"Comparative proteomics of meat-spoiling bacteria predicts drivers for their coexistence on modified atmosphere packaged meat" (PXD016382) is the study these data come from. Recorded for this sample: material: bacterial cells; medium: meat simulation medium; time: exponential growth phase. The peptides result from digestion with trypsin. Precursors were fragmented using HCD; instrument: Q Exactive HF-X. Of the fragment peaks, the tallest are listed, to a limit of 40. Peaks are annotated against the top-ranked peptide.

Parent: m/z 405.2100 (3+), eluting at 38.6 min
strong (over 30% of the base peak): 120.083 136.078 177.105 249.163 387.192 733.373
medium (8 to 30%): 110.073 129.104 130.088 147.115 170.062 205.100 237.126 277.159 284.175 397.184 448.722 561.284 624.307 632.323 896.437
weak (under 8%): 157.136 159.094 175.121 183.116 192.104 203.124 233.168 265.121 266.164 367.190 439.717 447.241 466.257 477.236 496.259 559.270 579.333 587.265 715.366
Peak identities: 147.115 is y1 | 284.175 is y2 | 447.241 is y3 | 561.284 is y4 | 632.323 is y5 | 733.373 is y6 | 367.190 is y6++ | 896.437 is y7 | 448.722 is y7++ | 205.100 is b2 | 129.104 is y1-H2O | 130.088 is y1-NH3 | 266.164 is y2-H2O | 715.366 is y6-H2O | 439.717 is y7-H2O++ | 496.259 is y8-H2O++ | 177.105 is a2 | 237.126 is int(YT-CO) | 249.163 is int(LY-CO) | 265.121 is int(YT) | 277.159 is int(LY) | 110.073 is imm(H) | 120.083 is imm(F) | 136.078 is imm(Y)
Rank 1: GFLYTANYHK
Reliability: confident
Close rivals: none in contention
Mods: none | Elemental formula: C58H80N14O15 | Monoisotopic mass: 1212.5928 Da | Precursor mass error: +12.7 ppm | Explained intensity: 80% | Bonds covered: 8 of 9 | From protein: Lactonase family protein (RAK27_01420, A0AAW9JP01) | Species: Carnobacterium maltaromaticum | Precursor neutral mass: 1212.608 Da